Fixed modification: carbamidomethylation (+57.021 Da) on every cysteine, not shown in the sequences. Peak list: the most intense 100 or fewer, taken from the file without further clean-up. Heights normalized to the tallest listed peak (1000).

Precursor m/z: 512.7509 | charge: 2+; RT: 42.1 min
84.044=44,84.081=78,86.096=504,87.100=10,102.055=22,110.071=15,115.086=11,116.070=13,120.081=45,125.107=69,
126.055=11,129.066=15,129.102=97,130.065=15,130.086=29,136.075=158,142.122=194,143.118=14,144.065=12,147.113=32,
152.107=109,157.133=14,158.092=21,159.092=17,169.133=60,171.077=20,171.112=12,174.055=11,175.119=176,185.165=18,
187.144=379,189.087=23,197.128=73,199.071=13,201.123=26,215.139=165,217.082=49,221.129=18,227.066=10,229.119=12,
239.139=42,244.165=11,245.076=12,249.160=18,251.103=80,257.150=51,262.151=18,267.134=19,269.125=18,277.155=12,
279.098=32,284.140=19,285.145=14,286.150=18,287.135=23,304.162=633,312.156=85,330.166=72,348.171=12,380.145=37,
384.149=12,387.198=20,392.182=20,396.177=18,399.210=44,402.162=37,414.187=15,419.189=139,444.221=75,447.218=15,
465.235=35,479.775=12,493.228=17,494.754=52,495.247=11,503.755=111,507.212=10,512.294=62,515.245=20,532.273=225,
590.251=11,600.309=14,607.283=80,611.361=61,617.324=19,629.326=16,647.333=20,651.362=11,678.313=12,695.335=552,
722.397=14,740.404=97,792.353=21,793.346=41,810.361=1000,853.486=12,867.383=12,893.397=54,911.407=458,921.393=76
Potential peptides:
1. LTDYLDER	very high, 99%
Molecular formula: C44H69N11O17; Calculated mass: 1023.4873 Da; Intensity explained: 72%; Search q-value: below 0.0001; Protein match: Uncharacterized protein (KIW84_034254, A0A9D5AZ53); Residues: 67-74; Protein's organism: Pisum sativum; Measured neutral mass: 1023.487 Da; Stretches of unproven order: none
Ions assigned: 84.044 imm E-H2O, 86.096 imm L/I, 87.100 imm L/I 13C, 102.055 imm E, 136.075 imm Y, 158.092 y1-NH3, 175.119 y1, 187.144 a2, 189.087 internal TD-CO, 197.128 b2-H2O, 199.071 internal TD-H2O, 201.123 internal LD-CO, 215.139 b2, 217.082 internal TD, 227.066 internal DE-H2O, 229.119 internal LD, 245.076 internal DE, 249.160 internal YL-CO, 251.103 internal DY-CO, 277.155 internal YL, 279.098 internal DY, 286.150 y2-H2O, 287.135 y2-NH3, 304.162 y2, 312.156 b3-H2O, 330.166 b3, 348.171 y5 2+, 380.145 internal TDY, 392.182 internal DYL, 402.162 y3-NH3, 419.189 y3, 465.235 a4, 493.228 b4, 507.212 internal DYLD, 515.245 y4-NH3, 532.273 y4, 678.313 y5-NH3, 695.335 y5, 792.353 y6-H2O, 810.361 y6, 893.397 y7-H2O, 911.407 y7

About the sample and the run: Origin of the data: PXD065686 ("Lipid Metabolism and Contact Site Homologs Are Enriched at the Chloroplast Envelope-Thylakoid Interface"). Sample species: Lathyrus oleraceus. Recorded for this sample: material: chloroplast membrane fraction; extract: sucrose gradient membrane fraction, in-gel tryptic digest. Digestion: trypsin. Tandem mass spectra were obtained on Orbitrap Eclipse.